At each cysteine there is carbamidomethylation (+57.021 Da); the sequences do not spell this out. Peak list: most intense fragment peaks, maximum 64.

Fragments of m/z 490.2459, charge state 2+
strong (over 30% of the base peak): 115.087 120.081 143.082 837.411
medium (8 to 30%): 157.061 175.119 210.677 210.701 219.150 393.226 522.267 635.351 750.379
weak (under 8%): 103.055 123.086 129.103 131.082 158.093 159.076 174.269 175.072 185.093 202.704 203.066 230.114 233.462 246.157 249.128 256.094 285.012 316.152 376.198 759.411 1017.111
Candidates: {"AASDLEFAR": "almost certain, 99%"}
PTMs: none; Elemental formula: C42H66N12O15; Precursor error: +0.2 ppm; Explained intensity: 81%; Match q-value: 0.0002; Protein: Cation/multidrug efflux system outer membrane porin (acrC5, Q0K7R6); Location: 353-361; Protein's organism: Cupriavidus necator; Residues whose order the peaks leave open: none
Peak assignments: 175.119 (y1+), 246.157 (y2+), 393.226 (y3+), 522.267 (y4+), 635.351 (y5+), 750.379 (y6+), 837.411 (y7+), 143.082 (b2+), 230.114 (b3+), 158.093 (y1-NH3+), 376.198 (y3-NH3+), 115.087 (a2+), 131.082 (internal-AS-CO), 159.076 (internal-AS), 175.072 (internal-SD-CO), 203.066 (internal-SD), 316.152 (internal-SDL), 120.081 (immonium F)

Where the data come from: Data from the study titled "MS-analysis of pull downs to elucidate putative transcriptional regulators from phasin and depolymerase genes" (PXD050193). The biological material was derived from Cupriavidus necator H16. Protease for the digest: trypsin. MS/MS acquired on Q Exactive HF. Peaks come from MaxQuant's processed lists, in which most multiply charged fragments are given as 1+.